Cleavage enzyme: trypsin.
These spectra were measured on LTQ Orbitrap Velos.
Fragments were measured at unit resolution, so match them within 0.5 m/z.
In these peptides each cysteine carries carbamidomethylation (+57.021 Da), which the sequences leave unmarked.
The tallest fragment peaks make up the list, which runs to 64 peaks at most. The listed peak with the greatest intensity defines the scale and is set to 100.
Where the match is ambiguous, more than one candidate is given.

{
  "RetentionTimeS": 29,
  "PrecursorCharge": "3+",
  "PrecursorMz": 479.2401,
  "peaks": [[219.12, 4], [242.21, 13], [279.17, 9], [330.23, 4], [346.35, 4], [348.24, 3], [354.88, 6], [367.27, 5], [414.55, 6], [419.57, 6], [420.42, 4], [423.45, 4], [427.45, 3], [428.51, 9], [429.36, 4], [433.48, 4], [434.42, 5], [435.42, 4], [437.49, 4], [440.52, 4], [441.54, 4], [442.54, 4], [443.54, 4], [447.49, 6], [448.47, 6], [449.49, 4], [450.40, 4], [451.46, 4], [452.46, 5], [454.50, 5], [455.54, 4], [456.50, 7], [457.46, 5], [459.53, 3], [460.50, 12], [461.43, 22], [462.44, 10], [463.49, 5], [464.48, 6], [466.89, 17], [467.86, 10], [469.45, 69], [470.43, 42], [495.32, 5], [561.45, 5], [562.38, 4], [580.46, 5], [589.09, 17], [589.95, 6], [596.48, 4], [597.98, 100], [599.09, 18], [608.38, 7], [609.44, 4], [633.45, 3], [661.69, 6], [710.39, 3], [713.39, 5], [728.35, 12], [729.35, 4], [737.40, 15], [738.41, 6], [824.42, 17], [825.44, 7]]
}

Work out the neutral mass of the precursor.
It is 1434.698 Da, since (m/z − 1.00728) × 3 gives that value.

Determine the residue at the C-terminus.
Glycine (G)

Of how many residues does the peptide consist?
12 amino acid residues.

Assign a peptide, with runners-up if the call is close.
LKPQIQEEEQHG
ID confidence: near certain, 99%
Lower-ranked matches: -

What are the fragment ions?
y6+ (728.35) | y7++ +Q (428.51) | y10++ +PQI (597.98) | b2+ +LK (242.21) | b5+ +PQI (580.46) | y6+ isotope (729.35)

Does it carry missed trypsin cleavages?
None were missed.

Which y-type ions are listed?
y6, y7 and y10.

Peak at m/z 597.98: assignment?
The peak at m/z 597.98 is the ion y10++, which here means the last 10 residues (PQIQEEEQHG), charge 2+.

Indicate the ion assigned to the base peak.
mz=597.98; ion=y10++; description=the last 10 residues (PQIQEEEQHG), charge 2+